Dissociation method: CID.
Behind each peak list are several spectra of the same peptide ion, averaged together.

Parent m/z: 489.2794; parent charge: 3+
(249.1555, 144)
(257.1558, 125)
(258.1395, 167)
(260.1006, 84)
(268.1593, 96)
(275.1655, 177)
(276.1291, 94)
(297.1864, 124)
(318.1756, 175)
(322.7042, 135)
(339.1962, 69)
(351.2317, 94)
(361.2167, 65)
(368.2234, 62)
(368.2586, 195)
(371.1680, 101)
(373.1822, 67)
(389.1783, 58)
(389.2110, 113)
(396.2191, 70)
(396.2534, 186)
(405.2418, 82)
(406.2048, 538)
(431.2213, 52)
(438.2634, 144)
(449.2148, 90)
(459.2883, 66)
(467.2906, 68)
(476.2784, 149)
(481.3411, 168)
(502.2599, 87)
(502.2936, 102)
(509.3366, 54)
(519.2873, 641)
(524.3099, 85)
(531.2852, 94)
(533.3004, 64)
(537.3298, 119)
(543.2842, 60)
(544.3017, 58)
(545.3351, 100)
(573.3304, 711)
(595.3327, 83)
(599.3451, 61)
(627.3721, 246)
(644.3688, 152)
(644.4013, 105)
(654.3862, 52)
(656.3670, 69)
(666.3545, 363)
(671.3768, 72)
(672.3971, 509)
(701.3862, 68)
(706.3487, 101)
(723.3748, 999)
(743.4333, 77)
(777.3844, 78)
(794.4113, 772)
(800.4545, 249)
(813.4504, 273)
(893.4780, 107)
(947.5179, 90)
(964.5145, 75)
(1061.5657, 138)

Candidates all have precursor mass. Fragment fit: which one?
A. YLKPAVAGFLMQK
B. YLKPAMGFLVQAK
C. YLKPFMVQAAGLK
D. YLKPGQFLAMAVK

Selected: A, YLKPAVAGFLMQK.

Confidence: 99%
What each peak is: y2 275.1655, y3 406.2048, y4 519.2873, y5 666.3545, y6 723.3748, y7 794.4113, y8 893.4780, y9 964.5145, y10 1061.5657, y10++ 531.2852, y11++ 595.3327, b3 405.2418, b4 502.2936, b5 573.3304, b6 672.3971, b7 743.4333, b8 800.4545, b9 947.5179, y2-H2O 257.1558, y2-NH3 258.1395, y3-NH3 389.1783, y4-NH3 502.2599, y6-NH3 706.3487, y7-NH3 777.3844, b6-H2O 654.3862, a2 249.1555, a5 545.3351, a6 644.4013, int MQ 260.1006, int PAV 268.1593, int AGF 276.1291, int KPA 297.1864, int GFL 318.1756, int PAVA 339.1962, int LMQ 373.1822, int AGFL 389.2110, int PAVAG 396.2191, int KPAV 396.2534, int GFLM 449.2148, int PAVAGF 543.2842